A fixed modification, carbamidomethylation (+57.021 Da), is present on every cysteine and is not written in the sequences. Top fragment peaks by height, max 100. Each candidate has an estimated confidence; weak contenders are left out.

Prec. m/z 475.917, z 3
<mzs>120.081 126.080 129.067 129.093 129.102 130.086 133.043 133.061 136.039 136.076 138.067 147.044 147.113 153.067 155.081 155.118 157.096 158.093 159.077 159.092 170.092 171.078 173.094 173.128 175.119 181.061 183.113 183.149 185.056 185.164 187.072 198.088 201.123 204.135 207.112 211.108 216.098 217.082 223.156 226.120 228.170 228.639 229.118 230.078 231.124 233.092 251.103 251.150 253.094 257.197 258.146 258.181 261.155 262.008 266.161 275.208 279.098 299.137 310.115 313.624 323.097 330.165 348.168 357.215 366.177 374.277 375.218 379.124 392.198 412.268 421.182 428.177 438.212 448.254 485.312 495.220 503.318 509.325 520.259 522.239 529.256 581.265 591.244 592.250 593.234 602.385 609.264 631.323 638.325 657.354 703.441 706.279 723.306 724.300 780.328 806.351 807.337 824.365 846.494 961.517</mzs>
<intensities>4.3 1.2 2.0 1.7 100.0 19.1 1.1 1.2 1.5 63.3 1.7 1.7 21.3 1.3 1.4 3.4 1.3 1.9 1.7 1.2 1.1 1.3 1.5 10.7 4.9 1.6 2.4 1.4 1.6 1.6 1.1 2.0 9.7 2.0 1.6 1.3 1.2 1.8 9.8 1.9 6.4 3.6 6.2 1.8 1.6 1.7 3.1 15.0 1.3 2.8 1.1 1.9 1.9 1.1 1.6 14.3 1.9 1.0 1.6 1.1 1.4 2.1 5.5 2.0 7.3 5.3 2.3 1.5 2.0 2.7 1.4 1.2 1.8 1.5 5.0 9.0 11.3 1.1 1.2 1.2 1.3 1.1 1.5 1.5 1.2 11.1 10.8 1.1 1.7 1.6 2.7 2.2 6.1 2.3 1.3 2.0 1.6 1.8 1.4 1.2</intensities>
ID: HLDENNTVEVKK
Match probability: 99%
Also possible: none close
Modified residues: none | Molecular formula: C60H100N18O22 | Neutral mass: 1424.729 Da
Interpreted peaks:
| m/z | ion |
|---|---|
| 129.102 | y1-H2O |
| 147.113 | y1 |
| 130.086 | y1-NH3 |
| 251.150 | b2 |
| 275.208 | y2 |
| 503.318 | y4 |
| 602.385 | y5 |
| 609.264 | b5 |
| 223.156 | a2 |
| 495.220 | b4 |
| 366.177 | b3 |
| 723.306 | b6 |
| 348.168 | b3-H2O |
| 374.277 | y3 |
| 485.312 | y4-H2O |
| 257.197 | y2-H2O |
| 703.441 | y6 |
| 706.279 | b6-NH3 |
| 330.165 | int(TVE) |
| 357.215 | int(EVK) |
| 806.351 | b7-H2O |
| 258.181 | y2-NH3 |
| 824.365 | b7 |
| 807.337 | b7-NH3 |
| 591.244 | b5-H2O |
| 126.080 | b2²⁺ |
| 581.265 | a5 |

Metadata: The protease here was trypsin. Recorded with HCD fragmentation (instrument: Q Exactive HF).